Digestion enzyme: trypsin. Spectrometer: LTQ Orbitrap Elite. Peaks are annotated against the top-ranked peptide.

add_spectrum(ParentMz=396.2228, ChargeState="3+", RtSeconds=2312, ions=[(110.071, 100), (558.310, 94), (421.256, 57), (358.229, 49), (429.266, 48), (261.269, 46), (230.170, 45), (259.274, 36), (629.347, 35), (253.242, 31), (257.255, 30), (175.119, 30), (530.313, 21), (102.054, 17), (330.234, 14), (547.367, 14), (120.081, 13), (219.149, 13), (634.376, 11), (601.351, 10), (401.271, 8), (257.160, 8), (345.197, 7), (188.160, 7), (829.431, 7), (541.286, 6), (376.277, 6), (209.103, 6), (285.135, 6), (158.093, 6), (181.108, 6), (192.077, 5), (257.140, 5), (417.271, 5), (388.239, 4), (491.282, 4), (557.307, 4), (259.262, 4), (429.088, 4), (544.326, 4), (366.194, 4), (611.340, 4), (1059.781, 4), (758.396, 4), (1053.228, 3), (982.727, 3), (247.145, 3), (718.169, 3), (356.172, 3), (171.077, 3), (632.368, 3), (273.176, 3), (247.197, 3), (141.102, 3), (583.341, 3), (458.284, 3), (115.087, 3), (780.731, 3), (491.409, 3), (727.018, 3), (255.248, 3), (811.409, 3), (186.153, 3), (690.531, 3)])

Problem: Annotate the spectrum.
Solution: {"y1": 175.12, "y3": 421.26, "y6": 758.40, "y7": 829.43, "b1": 358.23, "b2": 429.27, "b3": 558.31, "b4": 629.35, "y1-NH3": 158.09, "y2-NH3": 257.16, "b3-NH3": 541.29, "b4-H2O": 611.34, "a1": 330.23, "a2": 401.27, "a3": 530.31, "a4": 601.35, "int(AH-CO)": 181.11, "int(AH)": 209.10, "int(FV-CO)": 219.15, "int(FV)": 247.15, "int(HF-CO)": 257.14, "int(HF)": 285.14, "int(AHF)": 356.17, "imm. E": 102.05, "imm. H": 110.07, "imm. F": 120.08, "tag ion": 230.17}

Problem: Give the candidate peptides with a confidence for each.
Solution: (tmt)-QAEAHFVR
Est. probability: 99%

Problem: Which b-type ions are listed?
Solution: b1, b2, b3 and b4.

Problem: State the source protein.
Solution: Myosin III (MGAL_10B073087, A0A8B6BZR5), residues 383 to 390.